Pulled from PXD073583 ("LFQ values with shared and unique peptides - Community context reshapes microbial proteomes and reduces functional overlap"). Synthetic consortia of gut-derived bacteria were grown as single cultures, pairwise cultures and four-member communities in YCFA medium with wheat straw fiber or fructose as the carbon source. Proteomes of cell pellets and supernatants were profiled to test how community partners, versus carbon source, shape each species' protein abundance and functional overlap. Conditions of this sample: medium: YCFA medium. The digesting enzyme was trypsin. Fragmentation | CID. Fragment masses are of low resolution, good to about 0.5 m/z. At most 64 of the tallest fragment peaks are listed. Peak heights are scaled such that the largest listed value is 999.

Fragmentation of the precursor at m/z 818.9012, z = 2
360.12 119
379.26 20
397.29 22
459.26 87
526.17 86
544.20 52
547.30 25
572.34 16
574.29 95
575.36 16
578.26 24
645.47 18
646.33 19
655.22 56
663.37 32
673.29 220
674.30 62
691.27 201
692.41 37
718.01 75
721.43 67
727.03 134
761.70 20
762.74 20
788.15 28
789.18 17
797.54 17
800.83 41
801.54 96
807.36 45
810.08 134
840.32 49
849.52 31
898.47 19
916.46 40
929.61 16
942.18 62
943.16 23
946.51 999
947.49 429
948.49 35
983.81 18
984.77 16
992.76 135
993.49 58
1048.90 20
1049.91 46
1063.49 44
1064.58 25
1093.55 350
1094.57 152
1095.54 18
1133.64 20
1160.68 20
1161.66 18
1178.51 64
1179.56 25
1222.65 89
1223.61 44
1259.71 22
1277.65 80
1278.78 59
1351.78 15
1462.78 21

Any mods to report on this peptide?
No.

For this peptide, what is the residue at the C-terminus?
The residue is arginine (R).

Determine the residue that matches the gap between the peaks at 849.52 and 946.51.
With a residue mass of 97.05, proline (P) matches the gap of 96.99.

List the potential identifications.
1. LATEEFPQFDVGQR	99%

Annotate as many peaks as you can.
y8 (946.51), y8 13C (947.49), y9 (1093.55), b6-18 (673.29), b6 (691.27), y9 13C (1094.57), y12(2+) (727.03), parent-18(2+) (810.08), y3 (360.12), y5 (574.29), y10 (1222.65), y4 (459.26), b5-18 (526.17), b11 (1277.65), y6 (721.43), b10 (1178.51), b11 13C (1278.78), b5 (544.20), y10 13C (1223.61), b9 (1063.49), b8 (916.46), b6 13C (692.41), a6 (663.37), y7 (849.52), b9 13C (1064.58), y9(2+) (547.30), b10 13C (1179.56), b4-18 (397.29), b11-18 (1259.71), b13 (1462.78), b8-18 (898.47), y5 13C (575.36)

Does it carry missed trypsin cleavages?
Zero missed sites.